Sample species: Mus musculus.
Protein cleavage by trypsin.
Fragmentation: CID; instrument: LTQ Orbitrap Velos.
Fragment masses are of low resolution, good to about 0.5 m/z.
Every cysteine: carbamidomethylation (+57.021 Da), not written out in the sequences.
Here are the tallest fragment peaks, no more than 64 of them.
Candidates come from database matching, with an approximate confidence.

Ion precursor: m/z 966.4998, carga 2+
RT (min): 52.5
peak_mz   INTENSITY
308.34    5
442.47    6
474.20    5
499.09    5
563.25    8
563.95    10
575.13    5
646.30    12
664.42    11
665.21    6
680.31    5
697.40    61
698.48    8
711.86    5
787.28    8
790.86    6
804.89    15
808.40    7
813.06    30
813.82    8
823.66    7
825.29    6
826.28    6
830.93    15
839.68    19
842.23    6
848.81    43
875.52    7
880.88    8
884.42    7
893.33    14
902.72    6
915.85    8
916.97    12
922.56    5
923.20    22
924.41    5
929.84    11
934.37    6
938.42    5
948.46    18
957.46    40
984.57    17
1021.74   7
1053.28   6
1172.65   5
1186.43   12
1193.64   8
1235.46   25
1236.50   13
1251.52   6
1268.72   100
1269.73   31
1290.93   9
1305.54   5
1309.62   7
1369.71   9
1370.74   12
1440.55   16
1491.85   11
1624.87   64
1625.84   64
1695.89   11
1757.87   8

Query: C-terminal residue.
Arginine, written R.

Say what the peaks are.
y4 at 442.47 | y7 at 697.40 | y13 at 1268.72 | y14 at 1369.71 | y17 at 1624.87 | y17^2+ at 813.06 | y18 at 1695.89 | y18^2+ at 848.81 | y19^2+ at 916.97 | b3 at 308.34 | b6 at 563.25 | b7 at 664.42 | b19 at 1757.87 | y7-17 at 680.31 | y8-17 at 808.40 | y15-18^2+ at 711.86 | y18-18^2+ at 839.68 | b5-18 at 474.20 | b7-18 at 646.30 | precursor-18^2+ at 957.46 | y7 iso1 at 698.48 | y13 iso1 at 1269.73 | y17 iso1 at 1625.84

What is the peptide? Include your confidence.
VHAPSATPSTSAQPASPVAR - 99%

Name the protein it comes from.
SH2 domain-containing protein 3C (Sh2d3c, Q9QZS8), residues 420 to 439.

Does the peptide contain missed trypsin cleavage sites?
There are none.

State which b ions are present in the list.
b3, b6, b7 and b19.